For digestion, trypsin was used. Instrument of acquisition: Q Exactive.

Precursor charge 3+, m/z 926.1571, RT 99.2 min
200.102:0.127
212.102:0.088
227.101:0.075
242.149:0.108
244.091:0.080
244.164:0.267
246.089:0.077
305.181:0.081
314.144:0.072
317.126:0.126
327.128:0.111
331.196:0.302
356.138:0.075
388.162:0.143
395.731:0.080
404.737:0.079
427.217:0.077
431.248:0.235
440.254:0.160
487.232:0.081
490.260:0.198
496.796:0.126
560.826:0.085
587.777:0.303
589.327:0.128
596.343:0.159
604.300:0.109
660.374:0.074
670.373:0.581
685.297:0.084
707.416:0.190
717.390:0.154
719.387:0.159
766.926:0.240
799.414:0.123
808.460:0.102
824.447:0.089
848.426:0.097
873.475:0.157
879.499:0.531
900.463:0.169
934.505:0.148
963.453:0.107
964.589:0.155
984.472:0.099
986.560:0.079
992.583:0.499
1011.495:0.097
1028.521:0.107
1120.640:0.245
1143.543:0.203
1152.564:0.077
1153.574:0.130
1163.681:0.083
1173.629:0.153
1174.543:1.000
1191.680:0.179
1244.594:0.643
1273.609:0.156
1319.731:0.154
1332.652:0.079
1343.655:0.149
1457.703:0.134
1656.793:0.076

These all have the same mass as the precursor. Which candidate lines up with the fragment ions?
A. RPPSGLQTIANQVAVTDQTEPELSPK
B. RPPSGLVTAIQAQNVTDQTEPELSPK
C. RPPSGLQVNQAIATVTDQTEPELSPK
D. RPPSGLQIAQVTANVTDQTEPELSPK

Answer: B

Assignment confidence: near certain, 99%
Interpreted peaks:
  200.10 internal-QA
  227.10 internal-EP
  242.15 internal-IQ
  244.09 internal-DQ
  244.16 y2
  314.14 internal-AQN
  331.20 y3
  395.73 b8-H2O++
  404.74 b8++
  427.22 internal-PELS
  431.25 b9-H2O++
  440.25 b9++
  496.80 b10++
  560.83 b11++
  596.34 b12++
  660.37 b13++
  670.37 y6
  707.42 b7
  717.39 b14++
  766.93 b15++
  799.41 y7
  808.46 b8
  879.50 b9
  900.46 y8
  964.59 a10
  992.58 b10
  1011.50 y9-NH3
  1028.52 y9
  1120.64 b11
  1143.54 y10
  1163.68 a12
  1191.68 b12
  1244.59 y11
  1319.73 b13
  1343.66 y12
  1457.70 y13
  1656.79 y15